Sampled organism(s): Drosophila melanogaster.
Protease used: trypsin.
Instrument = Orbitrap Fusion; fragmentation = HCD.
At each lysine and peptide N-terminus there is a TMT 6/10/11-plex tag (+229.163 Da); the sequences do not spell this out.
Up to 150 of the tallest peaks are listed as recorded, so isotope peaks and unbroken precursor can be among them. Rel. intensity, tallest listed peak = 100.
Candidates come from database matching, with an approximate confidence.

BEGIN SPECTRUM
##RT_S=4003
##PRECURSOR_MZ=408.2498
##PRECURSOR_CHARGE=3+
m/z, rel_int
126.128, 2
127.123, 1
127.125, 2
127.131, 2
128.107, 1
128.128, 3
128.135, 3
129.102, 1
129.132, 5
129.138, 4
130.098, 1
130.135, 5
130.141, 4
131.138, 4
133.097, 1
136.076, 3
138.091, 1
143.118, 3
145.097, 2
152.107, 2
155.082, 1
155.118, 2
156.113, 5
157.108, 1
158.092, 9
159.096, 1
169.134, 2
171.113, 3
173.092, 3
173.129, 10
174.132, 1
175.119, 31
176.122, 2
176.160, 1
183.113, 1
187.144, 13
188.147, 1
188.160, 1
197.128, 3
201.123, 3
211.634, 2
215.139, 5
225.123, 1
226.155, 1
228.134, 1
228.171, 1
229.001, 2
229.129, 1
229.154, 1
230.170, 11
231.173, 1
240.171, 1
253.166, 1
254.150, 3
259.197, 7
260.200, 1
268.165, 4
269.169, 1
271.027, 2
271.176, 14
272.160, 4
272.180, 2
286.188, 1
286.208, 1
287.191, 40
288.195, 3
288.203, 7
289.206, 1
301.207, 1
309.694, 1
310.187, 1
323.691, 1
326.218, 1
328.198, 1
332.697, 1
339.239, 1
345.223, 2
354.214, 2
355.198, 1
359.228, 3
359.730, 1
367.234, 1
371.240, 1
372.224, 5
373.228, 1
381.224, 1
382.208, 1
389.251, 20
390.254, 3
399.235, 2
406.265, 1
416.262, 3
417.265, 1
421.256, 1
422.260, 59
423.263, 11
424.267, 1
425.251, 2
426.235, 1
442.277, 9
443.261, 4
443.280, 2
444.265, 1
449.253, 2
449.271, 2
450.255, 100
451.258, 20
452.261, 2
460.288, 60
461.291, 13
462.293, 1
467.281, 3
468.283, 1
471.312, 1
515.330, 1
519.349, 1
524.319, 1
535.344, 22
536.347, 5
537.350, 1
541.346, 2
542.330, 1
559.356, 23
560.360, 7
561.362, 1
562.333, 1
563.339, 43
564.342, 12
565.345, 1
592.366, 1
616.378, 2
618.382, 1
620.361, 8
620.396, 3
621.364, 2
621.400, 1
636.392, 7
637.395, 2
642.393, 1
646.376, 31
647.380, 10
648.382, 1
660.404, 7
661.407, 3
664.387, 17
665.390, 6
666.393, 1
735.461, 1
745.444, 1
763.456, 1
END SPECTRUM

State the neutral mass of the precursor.
Applying (m/z − 1.00728) × 3 yields 1221.728 Da.

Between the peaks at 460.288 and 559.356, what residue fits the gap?
The spacing of 99.068 matches valine (V), whose residue mass is 99.068.

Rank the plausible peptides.
GYLTVATLR [almost certain, 99%]

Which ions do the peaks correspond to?
175.119 -> y1+ | 288.203 -> y2+ | 389.251 -> y3+ | 460.288 -> y4+ | 559.356 -> y5+ | 660.404 -> y6+ | 287.191 -> b1+ | 450.255 -> b2+ | 563.339 -> b3+ | 664.387 -> b4+ | 763.456 -> b5+ | 157.108 -> y1-H2O+ | 158.092 -> y1-NH3+ | 271.176 -> y2-NH3+ | 371.240 -> y3-H2O+ | 372.224 -> y3-NH3+ | 442.277 -> y4-H2O+ | 443.261 -> y4-NH3+ | 541.346 -> y5-H2O+ | 542.330 -> y5-NH3+ | 642.393 -> y6-H2O+ | 646.376 -> b4-H2O+ | 745.444 -> b5-H2O+ | 259.197 -> a1+ | 422.260 -> a2+ | 535.344 -> a3+ | 636.392 -> a4+ | 735.461 -> a5+ | 143.118 -> internal VA-CO | 145.097 -> internal AT-CO | 155.082 -> internal AT-H2O | 171.113 -> internal VA | 173.092 -> internal AT | 173.129 -> internal TV-CO | 183.113 -> internal TV-H2O | 187.144 -> internal LT-CO | 197.128 -> internal LT-H2O | 201.123 -> internal TV | 215.139 -> internal LT | 254.150 -> internal TVA-H2O | 272.160 -> internal TVA | 136.076 -> immonium Y | 230.170 -> tag ion | 126.128 -> reporter | 127.123 -> reporter | 127.125 -> reporter | 127.131 -> reporter | 128.128 -> reporter | 128.135 -> reporter | 129.132 -> reporter | 129.138 -> reporter | 130.135 -> reporter | 130.141 -> reporter | 131.138 -> reporter | 159.096 -> y1-NH3+ 13C | 174.132 -> internal TV-CO 13C | 176.122 -> y1+ 13C | 188.147 -> internal LT-CO 13C | 231.173 -> tag ion 13C | 260.200 -> a1+ 13C | 272.180 -> y2-NH3+ 13C | 288.195 -> b1+ 13C | 289.206 -> y2+ 13C | 373.228 -> y3-NH3+ 13C | 390.254 -> y3+ 13C | 423.263 -> a2+ 13C | 424.267 -> a2+ 13C2 | 443.280 -> y4-H2O+ 13C | 444.265 -> y4-NH3+ 13C | 451.258 -> b2+ 13C | 452.261 -> b2+ 13C2 | 461.291 -> y4+ 13C | 462.293 -> y4+ 13C2 | 536.347 -> a3+ 13C | 537.350 -> a3+ 13C2 | 560.360 -> y5+ 13C | 561.362 -> y5+ 13C2 | 564.342 -> b3+ 13C | 565.345 -> b3+ 13C2 | 637.395 -> a4+ 13C | 647.380 -> b4-H2O+ 13C | 648.382 -> b4-H2O+ 13C2 | 661.407 -> y6+ 13C | 665.390 -> b4+ 13C | 666.393 -> b4+ 13C2